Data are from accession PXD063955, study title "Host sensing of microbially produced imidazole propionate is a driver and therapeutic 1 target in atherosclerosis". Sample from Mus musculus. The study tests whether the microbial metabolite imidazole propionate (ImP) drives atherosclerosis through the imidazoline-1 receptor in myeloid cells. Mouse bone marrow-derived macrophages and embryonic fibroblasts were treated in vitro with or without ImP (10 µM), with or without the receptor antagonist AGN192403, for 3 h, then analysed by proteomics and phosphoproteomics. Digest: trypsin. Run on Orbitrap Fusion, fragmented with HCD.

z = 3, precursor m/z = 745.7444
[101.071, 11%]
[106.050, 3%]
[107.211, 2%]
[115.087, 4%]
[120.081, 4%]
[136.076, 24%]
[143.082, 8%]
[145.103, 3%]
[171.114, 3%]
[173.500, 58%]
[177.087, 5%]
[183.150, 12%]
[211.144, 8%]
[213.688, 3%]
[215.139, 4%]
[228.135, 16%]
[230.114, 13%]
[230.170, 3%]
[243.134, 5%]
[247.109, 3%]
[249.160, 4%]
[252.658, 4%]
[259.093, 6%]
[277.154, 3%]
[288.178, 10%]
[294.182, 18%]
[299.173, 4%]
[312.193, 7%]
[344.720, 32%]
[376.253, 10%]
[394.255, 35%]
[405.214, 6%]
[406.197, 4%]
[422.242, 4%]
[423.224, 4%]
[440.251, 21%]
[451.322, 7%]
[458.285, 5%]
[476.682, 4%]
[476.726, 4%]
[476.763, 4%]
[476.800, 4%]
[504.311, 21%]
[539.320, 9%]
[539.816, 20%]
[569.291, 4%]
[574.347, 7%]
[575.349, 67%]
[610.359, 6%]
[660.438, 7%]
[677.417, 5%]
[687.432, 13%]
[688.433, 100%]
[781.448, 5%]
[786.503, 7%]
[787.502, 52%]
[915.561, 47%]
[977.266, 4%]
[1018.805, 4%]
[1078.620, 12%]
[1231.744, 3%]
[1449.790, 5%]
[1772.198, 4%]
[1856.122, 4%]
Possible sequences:
- (tmtpro)-AQALVQYLEEPLTQVAAS: near certain, 99%
Chemical formula: C94[13C]7H164N22[15N]2O32; Calculated mass: 2234.2119 Da; Precursor error: -0.2 ppm; Bond coverage: 10 of 17; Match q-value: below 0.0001; Protein: Ragulator complex protein LAMTOR2 (Lamtor2, Q9JHS3); Protein positions: 108-125; Taxon: Mus musculus; Observed mass: 2234.211 Da
Interpreted peaks: 106.050 -> y1, 177.087 -> y2, 376.253 -> b1, 504.311 -> b2, 575.349 -> b3, 688.433 -> b4, 787.502 -> b5, 915.561 -> b6, 1078.620 -> b7, 1449.790 -> b10, 230.114 -> y3-H2O, 660.438 -> a4, 115.087 -> int AA-CO, 143.082 -> int AA, 171.114 -> int VA, 183.150 -> int PL-CO, 211.144 -> int PL, 215.139 -> int LT, 228.135 -> int VQ, 243.134 -> int LE, 249.160 -> int YL-CO, 259.093 -> int EE, 277.154 -> int YL, 294.182 -> int PLT-H2O, 299.173 -> int QVA, 312.193 -> int PLT, 405.214 -> int QYL, 406.197 -> int YLE, 440.251 -> int PLTQ, 539.320 -> int PLTQV, 610.359 -> int PLTQVA, 101.071 -> immonium Q, 136.076 -> immonium Y